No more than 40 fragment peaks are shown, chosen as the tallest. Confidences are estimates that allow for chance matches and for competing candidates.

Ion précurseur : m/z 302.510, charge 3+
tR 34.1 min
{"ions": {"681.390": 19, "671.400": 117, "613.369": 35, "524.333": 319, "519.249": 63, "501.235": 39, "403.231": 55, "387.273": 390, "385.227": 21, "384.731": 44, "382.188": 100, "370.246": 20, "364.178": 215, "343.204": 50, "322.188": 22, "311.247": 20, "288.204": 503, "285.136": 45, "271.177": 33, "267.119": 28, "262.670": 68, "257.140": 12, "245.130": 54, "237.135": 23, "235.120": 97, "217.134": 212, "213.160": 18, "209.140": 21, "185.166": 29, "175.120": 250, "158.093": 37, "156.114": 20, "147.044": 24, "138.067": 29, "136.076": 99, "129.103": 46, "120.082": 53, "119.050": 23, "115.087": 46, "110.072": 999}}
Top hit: HPFHVIR, probability 99%
Modified residues: none | Calculated monoisotopic mass: 904.5032 Da | Precursor neutral mass: 904.508 Da | Stretches of unproven order: none
Interpreted peaks: 175.120 y1 | 288.204 y2 | 387.273 y3 | 524.333 y4 | 262.670 y4^2+ | 671.400 y5 | 384.731 y6^2+ | 235.120 b2 | 382.188 b3 | 519.249 b4 | 158.093 y1-NH3 | 271.177 y2-NH3 | 370.246 y3-NH3 | 364.178 b3-H2O | 501.235 b4-H2O | 185.166 internal VI-CO | 209.140 internal HV-CO | 213.160 internal VI | 217.134 internal PF-CO | 237.135 internal HV | 245.130 internal PF | 257.140 internal FH-CO | 285.136 internal FH | 110.072 immonium H | 120.082 immonium F

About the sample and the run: Species: Homo sapiens. Fragmentation used: HCD.